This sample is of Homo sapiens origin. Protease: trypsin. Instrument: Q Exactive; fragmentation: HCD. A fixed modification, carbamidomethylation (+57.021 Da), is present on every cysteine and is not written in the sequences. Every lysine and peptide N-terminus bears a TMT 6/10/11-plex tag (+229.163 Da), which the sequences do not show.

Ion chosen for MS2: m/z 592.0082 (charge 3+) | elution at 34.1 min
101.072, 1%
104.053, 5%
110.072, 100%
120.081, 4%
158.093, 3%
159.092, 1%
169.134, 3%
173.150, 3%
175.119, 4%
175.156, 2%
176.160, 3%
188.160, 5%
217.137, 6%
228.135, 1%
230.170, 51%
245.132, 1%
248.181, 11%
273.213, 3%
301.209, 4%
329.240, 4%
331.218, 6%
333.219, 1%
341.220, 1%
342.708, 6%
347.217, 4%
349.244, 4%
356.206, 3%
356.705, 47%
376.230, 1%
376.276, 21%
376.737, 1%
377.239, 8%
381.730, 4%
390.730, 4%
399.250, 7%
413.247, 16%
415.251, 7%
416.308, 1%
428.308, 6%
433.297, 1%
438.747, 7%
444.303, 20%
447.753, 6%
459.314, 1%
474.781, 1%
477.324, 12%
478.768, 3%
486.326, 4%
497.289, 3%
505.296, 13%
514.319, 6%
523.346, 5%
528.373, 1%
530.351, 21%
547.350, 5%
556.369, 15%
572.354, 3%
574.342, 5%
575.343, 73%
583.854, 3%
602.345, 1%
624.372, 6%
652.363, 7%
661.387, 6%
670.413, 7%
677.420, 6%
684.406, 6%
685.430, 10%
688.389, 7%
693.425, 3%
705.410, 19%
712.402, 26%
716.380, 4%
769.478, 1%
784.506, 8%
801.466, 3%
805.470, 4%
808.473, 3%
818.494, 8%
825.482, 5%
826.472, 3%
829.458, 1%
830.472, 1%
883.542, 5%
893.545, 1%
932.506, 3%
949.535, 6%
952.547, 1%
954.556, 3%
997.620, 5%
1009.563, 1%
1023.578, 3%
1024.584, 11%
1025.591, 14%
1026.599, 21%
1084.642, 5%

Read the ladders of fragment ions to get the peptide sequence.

Precursor: m/z 592.0082; charge: 3+; neutral mass: 1773.003 Da.

Here is the y series, read from the C-terminus and starting from water plus a proton (19.018):
y1 376.276: +357.258 = K(+229.16)
y2 477.324: +101.048 = T
y4 705.410: +228.086 = a gap that fits M + P, or N + N (order open)
y5 818.494: +113.084 = L/I
y6 949.535: +131.041 = M
Subtracting the last y ion from MH+: 824.48 = a gap (residues unknown)

b-ion series, N-terminus onward, starting at 1.007 (a proton):
b1 331.218: +330.211 = T with the terminal +229.16
b2 444.303: +113.085 = L/I
b3 575.343: +131.040 = M
b4 712.402: +137.059 = H
b5 825.482: +113.080 = L/I

What the steps support is TLMHLML(228.086 Da)TK; they leave the rest open. I and L are not distinguished.

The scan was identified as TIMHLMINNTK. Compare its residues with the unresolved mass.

228.086 Da is NN, whose residues add up to 228.086.
Whole peptide: calculated 1773.005 Da, measured 1773.003.

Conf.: confident, 99%
Annotated peaks:
  376.276 y(1)+
  477.324 y(2)+
  705.410 y(4)+
  818.494 y(5)+
  949.535 y(6)+
  331.218 b(1)+
  444.303 b(2)+
  575.343 b(3)+
  712.402 b(4)+
  356.705 b(4)++
  825.482 b(5)+
  413.247 b(5)++
  478.768 b(6)++
  459.314 y(2)-H2O+
  574.342 y(3)-NH3+
  688.389 y(4)-NH3+
  801.466 y(5)-NH3+
  932.506 y(6)-NH3+
  416.308 a(2)+
  547.350 a(3)+
  684.406 a(4)+
  217.137 IM-CO internal
  228.135 IN internal
  245.132 IM internal
  104.053 M immonium
  110.072 H immonium
  230.170 intact tag